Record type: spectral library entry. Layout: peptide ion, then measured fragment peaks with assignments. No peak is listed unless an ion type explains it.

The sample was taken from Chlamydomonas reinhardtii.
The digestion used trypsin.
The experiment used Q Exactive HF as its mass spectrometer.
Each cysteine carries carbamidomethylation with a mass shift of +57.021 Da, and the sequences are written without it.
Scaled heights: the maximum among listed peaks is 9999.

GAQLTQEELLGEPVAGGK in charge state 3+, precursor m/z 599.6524
(102.06 | 233) [immonium E]
(129.07 | 226) [b2]
(129.10 | 925) [y1-H2O]
(130.09 | 353) [y1-NH3]
(147.11 | 741) [y1]
(204.13 | 726) [y2]
(257.12 | 522) [b3]
(264.66 | 423) [y6++]
(300.16 | 1617) [int LGE]
(329.19 | 314) [y7++]
(332.19 | 1522) [y4]
(397.21 | 960) [int LGEP]
(528.32 | 5770) [y6]
(657.36 | 2159) [y7]
(714.38 | 9999) [y8]
(827.47 | 2102) [y9]
(870.47 | 2843) [y17++]
P(correct): 99%